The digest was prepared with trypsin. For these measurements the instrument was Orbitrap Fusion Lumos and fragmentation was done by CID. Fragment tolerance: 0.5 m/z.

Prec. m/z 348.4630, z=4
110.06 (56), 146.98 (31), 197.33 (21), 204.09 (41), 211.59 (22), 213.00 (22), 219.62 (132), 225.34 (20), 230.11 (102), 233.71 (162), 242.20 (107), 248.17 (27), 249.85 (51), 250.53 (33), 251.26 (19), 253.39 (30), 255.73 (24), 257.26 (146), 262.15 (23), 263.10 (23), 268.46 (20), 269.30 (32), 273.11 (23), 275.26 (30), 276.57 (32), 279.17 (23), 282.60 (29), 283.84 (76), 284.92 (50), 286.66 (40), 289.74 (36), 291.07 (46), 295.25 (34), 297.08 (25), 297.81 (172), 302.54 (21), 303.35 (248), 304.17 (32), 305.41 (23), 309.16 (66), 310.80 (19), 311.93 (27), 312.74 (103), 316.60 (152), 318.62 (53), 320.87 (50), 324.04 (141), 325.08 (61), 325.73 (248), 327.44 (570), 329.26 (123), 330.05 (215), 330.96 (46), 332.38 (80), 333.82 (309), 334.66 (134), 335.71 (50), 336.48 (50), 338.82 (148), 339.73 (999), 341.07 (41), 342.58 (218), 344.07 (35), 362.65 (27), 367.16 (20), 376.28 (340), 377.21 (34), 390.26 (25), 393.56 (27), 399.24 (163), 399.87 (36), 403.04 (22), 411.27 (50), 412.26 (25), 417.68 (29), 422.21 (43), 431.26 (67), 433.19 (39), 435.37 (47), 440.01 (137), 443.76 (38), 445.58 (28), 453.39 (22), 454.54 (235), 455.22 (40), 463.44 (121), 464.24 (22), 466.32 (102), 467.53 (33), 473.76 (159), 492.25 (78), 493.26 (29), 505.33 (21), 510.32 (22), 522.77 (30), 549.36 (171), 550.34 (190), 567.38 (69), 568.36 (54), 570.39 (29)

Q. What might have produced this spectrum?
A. (tmt)-VHQINGHK(tmt) (secure)

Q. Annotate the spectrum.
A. 110.06: imm H, 233.71: b2(2+), 257.26: y2(2+), 297.81: b3(2+), 329.26: b1, 342.58: y4(2+), 376.28: y1, 377.21: y1 M+1, 399.24: y5(2+), 440.01: b6(2+), 463.44: y6(2+), 466.32: b2, 570.39: y3

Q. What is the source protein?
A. Protein kinase C eta type (PRKCH, P24723), residues 166 to 173.